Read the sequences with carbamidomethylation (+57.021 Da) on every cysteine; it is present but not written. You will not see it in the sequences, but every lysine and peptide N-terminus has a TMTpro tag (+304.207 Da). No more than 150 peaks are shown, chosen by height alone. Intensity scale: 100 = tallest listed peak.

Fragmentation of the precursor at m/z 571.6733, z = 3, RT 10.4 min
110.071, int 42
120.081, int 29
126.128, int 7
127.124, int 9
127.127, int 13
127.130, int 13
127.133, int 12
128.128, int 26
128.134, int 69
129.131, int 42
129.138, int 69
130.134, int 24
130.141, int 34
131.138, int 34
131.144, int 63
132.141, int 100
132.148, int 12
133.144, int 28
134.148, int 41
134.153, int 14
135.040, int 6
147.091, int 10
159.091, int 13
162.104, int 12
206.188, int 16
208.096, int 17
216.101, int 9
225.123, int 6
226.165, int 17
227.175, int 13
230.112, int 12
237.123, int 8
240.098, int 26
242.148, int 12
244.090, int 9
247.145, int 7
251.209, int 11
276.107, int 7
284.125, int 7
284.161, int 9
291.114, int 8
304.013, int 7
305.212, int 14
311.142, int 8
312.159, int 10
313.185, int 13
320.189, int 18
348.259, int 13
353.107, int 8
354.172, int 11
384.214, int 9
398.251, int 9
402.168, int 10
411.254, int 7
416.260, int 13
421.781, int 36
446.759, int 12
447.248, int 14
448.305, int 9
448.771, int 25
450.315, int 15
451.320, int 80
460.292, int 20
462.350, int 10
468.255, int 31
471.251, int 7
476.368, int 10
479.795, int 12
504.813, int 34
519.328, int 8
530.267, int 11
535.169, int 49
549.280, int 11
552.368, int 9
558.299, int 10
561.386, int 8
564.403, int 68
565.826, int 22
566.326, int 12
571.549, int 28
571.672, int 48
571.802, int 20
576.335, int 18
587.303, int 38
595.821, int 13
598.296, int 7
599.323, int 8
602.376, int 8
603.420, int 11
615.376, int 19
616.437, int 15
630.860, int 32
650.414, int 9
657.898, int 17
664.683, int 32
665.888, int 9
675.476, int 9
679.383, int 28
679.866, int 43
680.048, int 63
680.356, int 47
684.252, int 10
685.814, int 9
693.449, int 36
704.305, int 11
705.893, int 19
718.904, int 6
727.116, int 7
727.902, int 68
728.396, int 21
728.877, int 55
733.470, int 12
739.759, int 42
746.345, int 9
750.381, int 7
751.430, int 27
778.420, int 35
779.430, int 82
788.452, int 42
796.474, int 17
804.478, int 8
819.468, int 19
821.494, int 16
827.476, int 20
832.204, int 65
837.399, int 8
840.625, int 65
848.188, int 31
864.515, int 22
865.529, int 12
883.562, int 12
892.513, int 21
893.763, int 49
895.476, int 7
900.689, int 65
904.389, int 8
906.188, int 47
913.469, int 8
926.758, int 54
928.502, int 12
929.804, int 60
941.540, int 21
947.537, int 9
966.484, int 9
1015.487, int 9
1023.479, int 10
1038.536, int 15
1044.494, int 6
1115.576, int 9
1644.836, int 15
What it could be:
- YPDVIQELK (confidence 99%)
Modified residues: only the fixed ones
Chemical formula: C67[13C]14H131N13[15N]4O22
Error: -1.5 ppm
Share of listed intensity explained: 33%
Backbone bonds with an ion: 6 of 8
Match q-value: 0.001
Protein match: Metal transporter CNNM4 (CNNM4, Q6P4Q7)
Position in protein: 581-589
Observed mass: 1711.998 Da
Residues whose order the peaks leave open: Y1-D3
Peak identities: 451.320 = y1, 226.165 = y1++, 564.403 = y2, 693.449 = y3, 821.494 = y4, 411.254 = y4++, 680.356 = b3, 779.430 = b4, 892.513 = b5, 804.478 = y4-NH3, 751.430 = a4, 864.515 = a5, 571.672 = precursor+++, 126.128 = reporter, 127.124 = reporter, 127.127 = reporter, 127.130 = reporter, 127.133 = reporter, 128.128 = reporter, 128.134 = reporter, 129.131 = reporter, 129.138 = reporter, 130.134 = reporter, 130.141 = reporter, 131.138 = reporter, 131.144 = reporter, 132.141 = reporter, 132.148 = reporter, 133.144 = reporter, 134.148 = reporter, 134.153 = reporter

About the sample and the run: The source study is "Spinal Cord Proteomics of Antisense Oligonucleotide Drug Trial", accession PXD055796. Sampled organism(s): Homo sapiens. The sample: run type: fraction series; material: spinal cord tissue; extract: high-pH reversed-phase peptide fraction; fraction: 86. Proteolysis was carried out with trypsin. The instrument was Orbitrap Astral, and the fragmentation method was HCD.